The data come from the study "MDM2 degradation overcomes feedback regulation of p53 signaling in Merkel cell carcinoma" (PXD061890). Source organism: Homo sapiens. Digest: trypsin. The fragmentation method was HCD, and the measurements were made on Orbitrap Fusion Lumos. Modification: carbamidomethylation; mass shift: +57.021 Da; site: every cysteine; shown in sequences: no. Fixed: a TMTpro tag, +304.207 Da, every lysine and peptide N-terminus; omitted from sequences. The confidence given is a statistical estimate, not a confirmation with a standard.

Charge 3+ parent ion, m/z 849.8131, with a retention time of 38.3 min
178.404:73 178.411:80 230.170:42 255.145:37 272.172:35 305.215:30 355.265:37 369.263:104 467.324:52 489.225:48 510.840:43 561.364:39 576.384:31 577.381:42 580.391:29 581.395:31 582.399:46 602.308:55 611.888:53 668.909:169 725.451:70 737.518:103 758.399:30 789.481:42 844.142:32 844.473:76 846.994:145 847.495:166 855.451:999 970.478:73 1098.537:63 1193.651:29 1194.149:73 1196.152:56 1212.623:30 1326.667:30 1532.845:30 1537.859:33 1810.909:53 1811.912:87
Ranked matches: {"KPVSTTNLQDPGVLGCPR": "near certain"}
PTMs: only the fixed ones; Elemental formula: C98[13C]14H189N27[15N]4O33S; Theoretical neutral mass: 2546.4136 Da; Precursor error: +1.5 ppm; Share of listed intensity explained: 79%; Protein: Nuclear pore complex protein Nup205 (NUP205, Q92621); Organism: Homo sapiens; Precursor neutral mass: 2546.417 Da; Stretches of unproven order: P2-V3, G12-V13, G15-C16, P17-R18
What each peak is: 272.172 is y2, 489.225 is y4, 602.308 is y5, 758.399 is y7, 855.451 is y8, 970.478 is y9, 1098.537 is y10, 1810.909 is y17, 737.518 is b1, 369.263 is b1(2+), 467.324 is b3(2+), 510.840 is b4(2+), 561.364 is b5(2+), 611.888 is b6(2+), 668.909 is b7(2+), 725.451 is b8(2+), 789.481 is b9(2+), 846.994 is b10(2+), 255.145 is y2-NH3, 844.142 is precursor-NH3(3+), 305.215 is tag ion, 844.473 is precursor-NH3(3+) isotope, 847.495 is b10(2+) isotope, 1811.912 is y17 isotope